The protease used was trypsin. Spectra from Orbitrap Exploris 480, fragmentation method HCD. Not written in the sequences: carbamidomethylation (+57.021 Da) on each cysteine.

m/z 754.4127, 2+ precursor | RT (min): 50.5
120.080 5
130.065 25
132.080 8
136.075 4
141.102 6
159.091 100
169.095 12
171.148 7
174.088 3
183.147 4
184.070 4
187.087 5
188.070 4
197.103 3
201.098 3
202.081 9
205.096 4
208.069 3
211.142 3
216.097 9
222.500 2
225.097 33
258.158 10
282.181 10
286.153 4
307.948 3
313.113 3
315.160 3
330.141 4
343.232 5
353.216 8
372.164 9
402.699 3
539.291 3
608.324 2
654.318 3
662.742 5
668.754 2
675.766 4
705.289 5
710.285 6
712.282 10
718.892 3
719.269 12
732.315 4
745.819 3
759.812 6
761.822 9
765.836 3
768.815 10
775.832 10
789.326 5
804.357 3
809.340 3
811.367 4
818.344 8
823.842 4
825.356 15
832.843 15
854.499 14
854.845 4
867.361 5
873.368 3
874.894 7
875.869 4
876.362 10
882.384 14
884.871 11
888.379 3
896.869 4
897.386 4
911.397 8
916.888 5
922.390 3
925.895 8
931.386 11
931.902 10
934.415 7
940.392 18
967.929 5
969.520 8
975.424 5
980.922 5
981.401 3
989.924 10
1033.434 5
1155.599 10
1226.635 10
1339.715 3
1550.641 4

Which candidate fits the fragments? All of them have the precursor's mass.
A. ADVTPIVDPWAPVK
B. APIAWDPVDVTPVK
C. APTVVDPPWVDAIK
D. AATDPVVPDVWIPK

Answer: B
b and y ions that find a matching peak: 2 for A, 12 for B, 3 for C and 1 for D.

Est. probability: 99%
Labelled peaks:
141.102 → a2
159.091 → imm. W
169.095 → b2
282.181 → b3
343.232 → y3
353.216 → b4
539.291 → b5
654.318 → b6
718.892 → y13^2
854.499 → y8
969.520 → y9
1155.599 → y10
1226.635 → y11
1339.715 → y12